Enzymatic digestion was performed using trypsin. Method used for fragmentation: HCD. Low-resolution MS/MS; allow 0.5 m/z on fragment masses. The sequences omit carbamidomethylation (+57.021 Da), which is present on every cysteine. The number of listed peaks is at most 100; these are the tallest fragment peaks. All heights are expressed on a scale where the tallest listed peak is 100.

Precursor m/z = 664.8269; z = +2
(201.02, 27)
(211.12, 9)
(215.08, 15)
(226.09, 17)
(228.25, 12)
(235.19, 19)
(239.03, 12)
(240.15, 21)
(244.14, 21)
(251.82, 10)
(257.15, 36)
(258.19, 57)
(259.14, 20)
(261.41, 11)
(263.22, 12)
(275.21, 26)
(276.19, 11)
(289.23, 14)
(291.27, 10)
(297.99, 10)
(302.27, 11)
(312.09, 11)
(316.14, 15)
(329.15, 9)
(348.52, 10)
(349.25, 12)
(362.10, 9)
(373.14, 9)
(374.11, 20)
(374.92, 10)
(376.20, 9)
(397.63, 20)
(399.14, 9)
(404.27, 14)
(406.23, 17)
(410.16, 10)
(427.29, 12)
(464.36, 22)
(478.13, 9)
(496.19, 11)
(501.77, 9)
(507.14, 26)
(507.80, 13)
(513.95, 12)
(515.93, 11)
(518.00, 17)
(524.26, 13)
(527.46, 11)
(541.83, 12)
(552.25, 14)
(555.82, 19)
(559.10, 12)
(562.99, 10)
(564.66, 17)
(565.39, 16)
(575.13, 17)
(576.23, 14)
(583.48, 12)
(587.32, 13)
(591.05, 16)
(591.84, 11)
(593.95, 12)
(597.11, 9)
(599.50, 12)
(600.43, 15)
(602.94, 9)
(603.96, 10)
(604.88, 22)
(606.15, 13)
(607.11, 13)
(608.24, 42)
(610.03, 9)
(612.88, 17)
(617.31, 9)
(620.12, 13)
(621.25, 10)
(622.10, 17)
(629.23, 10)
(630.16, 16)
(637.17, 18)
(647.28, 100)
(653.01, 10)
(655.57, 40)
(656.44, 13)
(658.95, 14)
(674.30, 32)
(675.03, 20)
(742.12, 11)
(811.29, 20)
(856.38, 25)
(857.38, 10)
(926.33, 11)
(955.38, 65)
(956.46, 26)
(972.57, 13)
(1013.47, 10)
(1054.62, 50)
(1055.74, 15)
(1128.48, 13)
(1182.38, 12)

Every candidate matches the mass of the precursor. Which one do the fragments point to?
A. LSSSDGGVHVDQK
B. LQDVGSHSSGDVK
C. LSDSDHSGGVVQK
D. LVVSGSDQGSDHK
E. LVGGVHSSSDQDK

Candidate C. Matched b and y ions: 12 for A, 6 for B, 24 for C, 6 for D and 6 for E.

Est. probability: 0.99
Marked peaks: {"201.02": "b2", "257.15": "y2-H2O", "258.19": "y2-NH3", "275.21": "y2", "316.14": "b3", "374.11": "y3", "518.00": "b5", "587.32": "y6", "608.24": "y12(2+)", "637.17": "b6-H2O", "655.57": "parent-H2O(2+)", "674.30": "y7", "811.29": "y8", "856.38": "b9", "857.38": "b9 isotope", "926.33": "y9", "955.38": "b10", "956.46": "b10 isotope", "1013.47": "y10", "1054.62": "b11", "1055.74": "b11 isotope", "1128.48": "y11", "1182.38": "b12"}